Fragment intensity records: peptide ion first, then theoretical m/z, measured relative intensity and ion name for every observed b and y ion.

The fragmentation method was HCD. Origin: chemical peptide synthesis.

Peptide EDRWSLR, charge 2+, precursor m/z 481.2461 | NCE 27
175.119	370	y(1)
288.203	60	y(2)
359.211	999	y(5)++
375.235	180	y(3)
401.178	90	b(3)
416.725	979	y(6)++
561.314	230	y(4)
587.257	20	b(4)
674.289	80	b(5)
787.373	270	b(6)

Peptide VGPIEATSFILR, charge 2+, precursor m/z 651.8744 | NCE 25
157.097	20	b(2)
175.119	40	y(1)
254.150	70	b(3)
288.203	40	y(2)
367.234	80	b(4)
401.287	30	y(3)
496.277	100	b(5)
548.355	50	y(4)
567.314	60	b(6)
573.830	999	y(10)++
602.340	270	y(11)++
635.388	110	y(5)
668.361	20	b(7)
736.435	210	y(6)
807.472	360	y(7)
936.515	450	y(8)
1049.599	70	y(9)
1146.652	20	y(10)
1203.673	30	y(11)

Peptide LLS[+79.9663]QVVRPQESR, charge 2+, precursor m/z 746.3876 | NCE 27
175.119	150	y(1)
262.151	999	y(2)
386.707	90	y(6)++
436.241	70	y(7)++
485.775	220	y(8)++
549.804	749	y(9)++
616.305	579	y(5)
621.301	40	b(5)
633.304	420	y(10)++
772.406	180	y(6)
871.474	80	y(7)
876.470	210	b(7)
1230.624	210	b(10)

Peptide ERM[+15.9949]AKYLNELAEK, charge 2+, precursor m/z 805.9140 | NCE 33
147.113	749	y(1)
276.155	624	y(2)
286.151	250	b(2)
347.193	999	y(3)
398.195	62	b(6)++
433.186	62	b(3)
460.277	562	y(4)
504.223	125	b(4)
511.758	62	b(8)++
576.279	187	b(9)++
589.319	250	y(5)
632.318	250	b(5)
632.821	125	b(10)++
668.340	312	b(11)++
703.362	312	y(6)
732.861	375	b(12)++
741.393	375	y(12)++
795.382	125	b(6)
816.446	187	y(7)
908.466	187	b(7)
979.509	250	y(8)
1022.509	125	b(8)
1107.604	62	y(9)
1151.551	250	b(9)
1178.642	125	y(10)
1264.635	187	b(10)
1335.673	250	b(11)
1464.715	125	b(12)

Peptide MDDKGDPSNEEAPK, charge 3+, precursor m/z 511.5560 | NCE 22
147.113	10	y(1)
244.166	70	y(2)
247.075	80	b(2)
315.203	50	y(3)
331.626	90	b(6)++
344.169	60	y(6)++
380.153	70	b(7)++
423.669	180	b(8)++
436.211	240	y(8)++
444.245	90	y(4)
480.690	50	b(9)++
545.211	70	b(10)++
573.288	120	y(5)
586.283	10	y(11)++
609.733	30	b(11)++
643.797	250	y(12)++
645.251	30	b(12)++
662.245	160	b(6)
687.331	240	y(6)
701.310	999	y(13)++
759.298	10	b(7)
774.363	40	y(7)
846.330	50	b(8)
871.416	60	y(8)
960.373	10	b(9)

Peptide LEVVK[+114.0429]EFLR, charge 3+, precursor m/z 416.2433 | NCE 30
175.119	310	y(1)
243.134	849	b(2)
288.203	310	y(2)
342.202	250	b(3)
403.730	310	y(5)++
435.271	629	y(3)
441.271	80	b(4)
453.264	310	y(6)++
502.798	80	y(7)++
564.314	999	y(4)
806.452	629	y(5)
905.520	200	y(6)

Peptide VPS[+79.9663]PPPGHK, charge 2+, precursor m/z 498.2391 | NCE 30
147.113	110	y(1)
197.128	160	b(2)
316.679	90	y(6)++
341.193	40	y(3)
364.127	370	b(3)
425.186	60	b(8)++
438.246	170	y(4)
448.705	999	y(8)++
535.299	200	y(5)
632.352	779	y(6)
799.350	140	y(7)
896.403	70	y(8)

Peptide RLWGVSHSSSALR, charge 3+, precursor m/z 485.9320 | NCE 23
175.119	110	y(1)
350.200	20	b(6)++
359.240	30	y(3)
379.201	450	y(7)++
418.730	609	b(7)++
422.717	240	y(8)++
446.272	150	y(4)
462.246	529	b(8)++
505.762	90	b(9)++
513.293	90	b(4)
533.304	529	y(5)
549.278	30	b(10)++
584.797	90	b(11)++
612.362	260	b(5)
620.336	999	y(6)
641.339	40	b(12)++
699.394	500	b(6)
757.395	100	y(7)
844.427	30	y(8)

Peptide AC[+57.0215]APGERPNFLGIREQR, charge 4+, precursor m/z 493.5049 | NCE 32
175.119	20	y(1)
232.075	150	b(2)
303.112	30	b(3)
303.178	80	y(2)
462.597	20	y(11)+++
524.618	60	y(13)+++
556.969	999	y(14)+++
580.648	859	y(15)+++
615.341	30	y(10)++
633.992	140	y(16)+++